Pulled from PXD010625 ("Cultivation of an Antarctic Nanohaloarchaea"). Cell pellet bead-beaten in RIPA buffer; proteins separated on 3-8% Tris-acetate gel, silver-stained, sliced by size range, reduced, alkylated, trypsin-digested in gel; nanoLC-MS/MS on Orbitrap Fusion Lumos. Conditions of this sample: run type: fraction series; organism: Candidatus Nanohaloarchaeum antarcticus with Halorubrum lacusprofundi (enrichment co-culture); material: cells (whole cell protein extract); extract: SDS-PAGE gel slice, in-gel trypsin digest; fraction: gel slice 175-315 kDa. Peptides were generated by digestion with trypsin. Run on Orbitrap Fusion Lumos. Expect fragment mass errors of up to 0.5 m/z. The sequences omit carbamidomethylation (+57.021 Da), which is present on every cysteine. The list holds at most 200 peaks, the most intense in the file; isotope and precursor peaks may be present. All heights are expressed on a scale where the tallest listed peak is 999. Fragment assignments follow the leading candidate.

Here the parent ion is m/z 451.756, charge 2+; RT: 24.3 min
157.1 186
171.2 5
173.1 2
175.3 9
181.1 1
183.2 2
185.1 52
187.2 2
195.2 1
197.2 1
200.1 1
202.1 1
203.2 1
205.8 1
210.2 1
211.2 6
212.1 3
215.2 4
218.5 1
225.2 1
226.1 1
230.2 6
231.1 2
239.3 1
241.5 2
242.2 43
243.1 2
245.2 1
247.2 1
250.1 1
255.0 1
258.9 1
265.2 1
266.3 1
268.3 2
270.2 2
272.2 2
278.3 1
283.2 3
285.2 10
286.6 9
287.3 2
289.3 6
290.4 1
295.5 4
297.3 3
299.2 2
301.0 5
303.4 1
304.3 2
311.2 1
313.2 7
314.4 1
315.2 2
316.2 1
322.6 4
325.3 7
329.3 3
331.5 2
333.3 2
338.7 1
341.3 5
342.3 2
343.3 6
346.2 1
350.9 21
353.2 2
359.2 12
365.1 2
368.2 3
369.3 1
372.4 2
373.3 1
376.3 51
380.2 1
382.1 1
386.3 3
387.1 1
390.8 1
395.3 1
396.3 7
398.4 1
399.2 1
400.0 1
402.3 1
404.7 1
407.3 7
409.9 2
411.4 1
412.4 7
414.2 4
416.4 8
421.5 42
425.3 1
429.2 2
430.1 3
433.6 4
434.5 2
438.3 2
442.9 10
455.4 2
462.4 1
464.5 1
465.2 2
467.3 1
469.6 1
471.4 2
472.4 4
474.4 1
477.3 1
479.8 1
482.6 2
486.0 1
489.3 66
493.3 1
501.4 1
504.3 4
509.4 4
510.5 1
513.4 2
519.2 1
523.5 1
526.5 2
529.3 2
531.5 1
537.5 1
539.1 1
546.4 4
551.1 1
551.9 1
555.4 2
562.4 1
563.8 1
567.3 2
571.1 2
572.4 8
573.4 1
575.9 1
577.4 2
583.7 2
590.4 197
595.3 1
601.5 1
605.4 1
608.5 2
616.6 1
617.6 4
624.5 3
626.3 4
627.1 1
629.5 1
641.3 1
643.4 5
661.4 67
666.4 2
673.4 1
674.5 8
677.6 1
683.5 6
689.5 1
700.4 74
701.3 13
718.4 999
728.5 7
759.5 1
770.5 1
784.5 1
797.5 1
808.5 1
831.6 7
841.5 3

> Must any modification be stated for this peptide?
No, none to report.

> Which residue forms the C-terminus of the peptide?
It is arginine (R).

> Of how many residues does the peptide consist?
9 residues long.

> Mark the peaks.
- 376.3: y3
- 489.3: y4
- 590.4: y5
- 661.4: y6
- 718.4: y7
- 185.1: b2
- 242.2: b3
- 350.9: y7-H2O²⁺
- 157.1: y1-H2O or a2

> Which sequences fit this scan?
AIGATLSNR
Certainty: firm, 99%
Lower-ranked matches: n/a